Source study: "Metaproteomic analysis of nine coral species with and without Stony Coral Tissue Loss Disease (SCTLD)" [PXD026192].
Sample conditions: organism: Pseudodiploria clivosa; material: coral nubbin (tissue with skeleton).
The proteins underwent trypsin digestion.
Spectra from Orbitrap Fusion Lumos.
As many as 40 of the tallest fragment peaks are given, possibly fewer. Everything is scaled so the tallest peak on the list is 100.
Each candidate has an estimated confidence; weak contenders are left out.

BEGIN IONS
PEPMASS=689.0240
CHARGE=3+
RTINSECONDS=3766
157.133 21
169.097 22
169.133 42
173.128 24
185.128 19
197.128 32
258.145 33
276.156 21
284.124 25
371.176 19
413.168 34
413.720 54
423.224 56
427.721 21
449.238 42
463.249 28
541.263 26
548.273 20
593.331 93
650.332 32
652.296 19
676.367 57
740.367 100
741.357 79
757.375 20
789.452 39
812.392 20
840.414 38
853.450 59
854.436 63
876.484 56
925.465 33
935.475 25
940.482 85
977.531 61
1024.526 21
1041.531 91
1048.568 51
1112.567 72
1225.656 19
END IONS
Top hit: VPADEKEALATSLM(+15.99)GIFEK
Assignment confidence: 0.99
Mods: oxidation on M14 | Chemical formula: C91H149N21O31S | Calculated monoisotopic mass: 2064.0449 Da | Precursor error: +2.5 ppm | Intensity explained: 71% | Cleavages seen: 10 of 18 | Measured neutral mass: 2064.050 Da
Interpreted peaks: 740.37 is y6, 593.33 is y5, 1041.53 is y9, 940.48 is y8, 1112.57 is y10, 977.53 is y9-CH4SO, 853.45 is y7, 676.37 is y6-CH4SO, 423.22 is y3, 876.48 is y8-CH4SO, 1048.57 is y10-CH4SO, 169.13 is a2, 789.45 is y7-CH4SO, 840.41 is b8, 413.17 is int PADE, 258.15 is y2-H2O, 197.13 is b2, 541.26 is int PADEK, 284.12 is int PAD, 169.10 is int PA, 1024.53 is b10, 157.13 is int AL-CO, 276.16 is y2, 548.27 is y10-NH3++, 1225.66 is y11, 185.13 is int AL